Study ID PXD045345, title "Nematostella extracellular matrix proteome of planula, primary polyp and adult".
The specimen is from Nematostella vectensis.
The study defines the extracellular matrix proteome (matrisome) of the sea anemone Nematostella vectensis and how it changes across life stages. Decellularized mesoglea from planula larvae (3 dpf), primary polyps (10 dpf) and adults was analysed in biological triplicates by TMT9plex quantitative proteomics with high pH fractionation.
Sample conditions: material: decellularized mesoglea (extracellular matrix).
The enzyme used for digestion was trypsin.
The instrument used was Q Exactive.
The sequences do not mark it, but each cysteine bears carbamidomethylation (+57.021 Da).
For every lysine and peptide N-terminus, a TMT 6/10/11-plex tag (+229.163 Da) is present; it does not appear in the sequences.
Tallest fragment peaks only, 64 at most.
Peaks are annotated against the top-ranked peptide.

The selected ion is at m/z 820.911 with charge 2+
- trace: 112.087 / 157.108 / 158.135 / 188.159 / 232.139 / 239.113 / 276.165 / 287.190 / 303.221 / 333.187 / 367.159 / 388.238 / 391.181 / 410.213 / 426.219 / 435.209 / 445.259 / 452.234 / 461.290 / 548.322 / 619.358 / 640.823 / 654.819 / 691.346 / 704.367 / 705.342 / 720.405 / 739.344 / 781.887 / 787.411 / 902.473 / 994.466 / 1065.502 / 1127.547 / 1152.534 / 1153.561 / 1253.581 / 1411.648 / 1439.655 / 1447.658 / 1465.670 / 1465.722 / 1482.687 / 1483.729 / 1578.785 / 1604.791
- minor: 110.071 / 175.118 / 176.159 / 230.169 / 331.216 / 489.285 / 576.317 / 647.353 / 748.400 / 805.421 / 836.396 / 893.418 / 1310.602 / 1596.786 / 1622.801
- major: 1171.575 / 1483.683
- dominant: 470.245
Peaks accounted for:
175.118: y1 +R
232.139: y2 +G
333.187: y3 +T
470.245: y4 +H
739.344: y7 +PGD
836.396: y8 +P
893.418: y9 +G
994.466: y10 +T
1065.502: y11 +A
1152.534: y12 +S
1253.581: y13 +T
1310.602: y14 +G
331.216: b1 +T
388.238: b2 +G
489.285: b3 +T
576.317: b4 +S
647.353: b5 +A
748.400: b6 +T
805.421: b7 +G
902.473: b8 +P
1171.575: b11 +PGD
654.819: b12++ +H
705.342: b13++ +T
157.108: y1-H2O
452.234: y4-H2O
787.411: b7-H2O
1153.561: b11-H2O
303.221: a1
461.290: a3
548.322: a4
619.358: a5
720.405: a6
239.113: int HT
367.159: int PPGD
110.071: imm. H
112.087: imm. R-NH3
230.169: whole tag
Top hit: TGTSATGPPGDHTGR [0.99]
Calculated mass: 1639.8117 Da | Share of listed intensity explained: 68% | From protein: MAM domain-containing protein (NEMVEDRAFT_v1g199073, A7RM00) | Position in protein: 252-266 | Measured neutral mass: 1639.807 Da | Order not fixed by the main ion series: P9-D11